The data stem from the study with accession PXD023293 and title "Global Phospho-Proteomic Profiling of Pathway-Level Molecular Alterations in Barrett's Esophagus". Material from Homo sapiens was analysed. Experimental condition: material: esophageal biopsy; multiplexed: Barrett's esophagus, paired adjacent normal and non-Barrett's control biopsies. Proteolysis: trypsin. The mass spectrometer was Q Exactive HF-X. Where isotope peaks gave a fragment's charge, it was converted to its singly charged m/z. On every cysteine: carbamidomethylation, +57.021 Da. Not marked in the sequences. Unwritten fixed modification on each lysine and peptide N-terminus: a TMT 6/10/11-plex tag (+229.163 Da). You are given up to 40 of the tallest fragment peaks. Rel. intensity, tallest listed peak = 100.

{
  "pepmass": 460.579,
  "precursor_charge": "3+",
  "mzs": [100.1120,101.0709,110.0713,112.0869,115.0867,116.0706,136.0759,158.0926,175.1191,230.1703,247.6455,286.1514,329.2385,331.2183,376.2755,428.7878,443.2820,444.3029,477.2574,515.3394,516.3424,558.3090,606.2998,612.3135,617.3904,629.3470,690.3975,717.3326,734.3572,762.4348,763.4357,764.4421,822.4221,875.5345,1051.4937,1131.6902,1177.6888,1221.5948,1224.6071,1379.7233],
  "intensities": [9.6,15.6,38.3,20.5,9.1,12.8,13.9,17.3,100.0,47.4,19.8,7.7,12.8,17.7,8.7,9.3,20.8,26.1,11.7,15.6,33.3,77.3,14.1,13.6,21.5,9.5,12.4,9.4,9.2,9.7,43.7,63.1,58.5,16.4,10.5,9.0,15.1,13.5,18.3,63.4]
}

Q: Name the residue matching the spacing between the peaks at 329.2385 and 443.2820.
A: The separation is 114.0435, consistent with asparagine (N) at residue mass 114.0429.

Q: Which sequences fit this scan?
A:
- VNDAQEYRR, probability 0.99

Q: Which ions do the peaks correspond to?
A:
y1	175.1191
b3	558.3090
precursor	1379.7233
y6	822.4221
cleaved tag	230.1703
b2	443.2820
Imm-R-NH3	112.0869
y3^2	247.6455
y2	331.2183
y1-NH3	158.0926
Imm-Q	101.0709
y4-NH3	606.2998
Imm-Y	136.0759
b4-NH3	612.3135
b1	329.2385
y3-NH3	477.2574
y8	1051.4937
b4	629.3470
y5-NH3	734.3572

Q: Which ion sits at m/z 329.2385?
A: It is b1 at m/z 329.2385: the first residue (V), charge 1+.

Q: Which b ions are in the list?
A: b1, b2, b3 and b4.